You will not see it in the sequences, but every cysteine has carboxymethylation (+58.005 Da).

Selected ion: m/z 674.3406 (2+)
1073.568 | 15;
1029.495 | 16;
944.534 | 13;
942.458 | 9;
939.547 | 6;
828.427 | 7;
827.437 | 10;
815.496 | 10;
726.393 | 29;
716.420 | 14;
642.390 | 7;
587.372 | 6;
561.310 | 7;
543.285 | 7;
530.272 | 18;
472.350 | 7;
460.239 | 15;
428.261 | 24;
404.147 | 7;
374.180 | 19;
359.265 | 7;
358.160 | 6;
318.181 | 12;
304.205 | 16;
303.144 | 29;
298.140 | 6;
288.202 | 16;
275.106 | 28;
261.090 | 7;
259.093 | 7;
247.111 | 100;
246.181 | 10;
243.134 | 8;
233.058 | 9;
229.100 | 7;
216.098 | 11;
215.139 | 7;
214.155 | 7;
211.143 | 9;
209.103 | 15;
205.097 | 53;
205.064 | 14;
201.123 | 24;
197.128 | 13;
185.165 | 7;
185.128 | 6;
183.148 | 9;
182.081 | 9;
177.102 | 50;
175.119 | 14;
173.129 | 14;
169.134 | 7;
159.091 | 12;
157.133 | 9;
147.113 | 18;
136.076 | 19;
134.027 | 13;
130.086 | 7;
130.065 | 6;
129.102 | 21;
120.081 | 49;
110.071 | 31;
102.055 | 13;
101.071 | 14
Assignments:
mz,ion
147.113,y1 +K
246.181,y2 +V
359.265,y3 +I
472.350,y4 +L
587.372,y5 +D
716.420,y6 +E
815.496,y7 +V
944.534,y8 +E
1073.568,y9 +E
275.106,b2 +CL
404.147,b3 +E
129.102,y1-H2O
130.086,y1-NH3
134.027,a1
247.111,a2
358.160,internal-EEV
102.055,imm E
Ranking:
1. CLEEVEDLIVK | confident
PTMs: only the fixed ones | Formula: C58H98N12O22S | Monoisotopic mass: 1346.6639 Da | Error: +2.0 ppm | Explained intensity: 30% | Backbone bonds with an ion: 9 of 10 | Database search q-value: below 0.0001 | Order taken from the database: C1-L2

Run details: The study covers Callithrix jacchus and Mus musculus. Digestion of the proteins employed trypsin. The instrument in this experiment was Q Exactive HF-X; ions were fragmented by HCD.